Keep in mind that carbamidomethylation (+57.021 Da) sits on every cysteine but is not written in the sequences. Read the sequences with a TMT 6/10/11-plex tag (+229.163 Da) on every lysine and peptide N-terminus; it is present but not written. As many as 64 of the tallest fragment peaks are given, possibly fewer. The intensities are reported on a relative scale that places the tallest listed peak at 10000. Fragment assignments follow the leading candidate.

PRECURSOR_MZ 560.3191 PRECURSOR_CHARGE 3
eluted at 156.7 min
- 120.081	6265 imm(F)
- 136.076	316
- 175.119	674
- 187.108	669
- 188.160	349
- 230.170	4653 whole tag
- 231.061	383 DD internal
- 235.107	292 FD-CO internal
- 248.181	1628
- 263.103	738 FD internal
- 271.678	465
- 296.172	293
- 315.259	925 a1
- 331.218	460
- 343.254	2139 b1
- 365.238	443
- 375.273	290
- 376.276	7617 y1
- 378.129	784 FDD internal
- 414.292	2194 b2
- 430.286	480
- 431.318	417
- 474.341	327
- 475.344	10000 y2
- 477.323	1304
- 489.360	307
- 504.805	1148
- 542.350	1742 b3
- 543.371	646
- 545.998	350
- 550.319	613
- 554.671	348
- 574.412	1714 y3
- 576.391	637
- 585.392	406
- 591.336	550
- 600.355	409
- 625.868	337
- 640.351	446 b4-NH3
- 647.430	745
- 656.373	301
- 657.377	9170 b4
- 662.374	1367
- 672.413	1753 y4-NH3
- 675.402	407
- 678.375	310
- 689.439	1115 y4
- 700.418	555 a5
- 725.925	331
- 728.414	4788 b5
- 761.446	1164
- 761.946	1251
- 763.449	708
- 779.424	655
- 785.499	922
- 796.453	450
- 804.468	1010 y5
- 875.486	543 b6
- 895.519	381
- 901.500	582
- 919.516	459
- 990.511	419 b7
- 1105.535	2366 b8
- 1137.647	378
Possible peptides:
- IAQDAFDDVVK	near certain, 99%
Theoretical neutral mass: 1677.9343 Da; Error: +0.7 ppm; Matched intensity: 72%; Backbone bonds with an ion: 10 of 10; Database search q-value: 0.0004; From protein: Formin-like protein 2 (FMNL2, Q96PY5); Protein positions: 946-956; Taxon: Homo sapiens; Residues whose order the peaks leave open: none

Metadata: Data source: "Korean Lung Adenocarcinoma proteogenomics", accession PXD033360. Taxonomy: Homo sapiens. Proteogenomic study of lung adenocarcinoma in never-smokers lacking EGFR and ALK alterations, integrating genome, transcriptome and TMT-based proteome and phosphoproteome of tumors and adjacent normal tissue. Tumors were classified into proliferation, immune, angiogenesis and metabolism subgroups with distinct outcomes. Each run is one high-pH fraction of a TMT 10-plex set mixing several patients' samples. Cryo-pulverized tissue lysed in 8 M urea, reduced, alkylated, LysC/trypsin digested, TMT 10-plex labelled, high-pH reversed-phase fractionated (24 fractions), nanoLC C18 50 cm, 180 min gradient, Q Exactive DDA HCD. The sample: material: lung tissue; clinical group: never-smoker lung adenocarcinoma without EGFR or ALK alteration; extract: tryptic peptides, high-pH reversed-phase fraction, global proteome; fraction: 11. Proteins were cut into peptides with trypsin. The peptide ions were fragmented by HCD; the mass spectrometer was Q Exactive.